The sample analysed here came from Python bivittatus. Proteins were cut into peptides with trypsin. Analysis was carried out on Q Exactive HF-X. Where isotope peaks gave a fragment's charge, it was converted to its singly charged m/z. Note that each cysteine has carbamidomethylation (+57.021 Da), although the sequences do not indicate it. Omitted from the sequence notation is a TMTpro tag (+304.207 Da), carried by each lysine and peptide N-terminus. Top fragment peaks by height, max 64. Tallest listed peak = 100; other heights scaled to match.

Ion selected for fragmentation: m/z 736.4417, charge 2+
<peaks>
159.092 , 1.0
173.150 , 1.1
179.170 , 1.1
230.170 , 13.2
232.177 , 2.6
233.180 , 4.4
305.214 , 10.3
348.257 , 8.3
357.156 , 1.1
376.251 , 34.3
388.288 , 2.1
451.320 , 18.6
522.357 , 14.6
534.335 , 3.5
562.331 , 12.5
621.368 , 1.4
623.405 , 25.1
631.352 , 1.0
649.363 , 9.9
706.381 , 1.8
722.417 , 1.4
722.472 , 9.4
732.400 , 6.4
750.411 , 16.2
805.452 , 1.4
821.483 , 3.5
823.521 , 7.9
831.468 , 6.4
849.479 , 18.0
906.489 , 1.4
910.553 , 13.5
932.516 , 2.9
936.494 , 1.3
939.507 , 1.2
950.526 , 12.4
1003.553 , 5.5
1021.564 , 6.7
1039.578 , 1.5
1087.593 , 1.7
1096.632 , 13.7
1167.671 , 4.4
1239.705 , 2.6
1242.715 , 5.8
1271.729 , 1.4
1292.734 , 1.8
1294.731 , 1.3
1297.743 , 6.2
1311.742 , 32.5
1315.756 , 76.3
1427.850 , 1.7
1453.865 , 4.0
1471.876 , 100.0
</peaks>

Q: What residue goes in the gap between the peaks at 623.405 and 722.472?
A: Difference 99.067, in line with valine (V) (residue mass 99.068).

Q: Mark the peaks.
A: 451.320 is y1+ +K, 522.357 is y2+ +A, 623.405 is y3+ +T, 722.472 is y4+ +V, 823.521 is y5+ +T, 910.553 is y6+ +S, 1096.632 is y7+ +W, 376.251 is b1+ +A, 562.331 is b2+ +W, 649.363 is b3+ +S, 750.411 is b4+ +T, 849.479 is b5+ +V, 950.526 is b6+ +T, 1021.564 is b7+ +A, 631.352 is b3-H2O+, 732.400 is b4-H2O+, 831.468 is b5-H2O+, 932.516 is b6-H2O+, 1003.553 is b7-H2O+, 348.257 is a1+, 534.335 is a2+, 621.368 is a3+, 722.417 is a4+, 821.483 is a5+, 1471.876 is precursor+, 159.092 is W immonium, 305.214 is whole tag

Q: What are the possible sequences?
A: AWSTVTAK
Probability: 99%
Other contenders: none close

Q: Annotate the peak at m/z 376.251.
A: m/z 376.251 is assigned as b1+, that is, the first residue (A), charge 1+.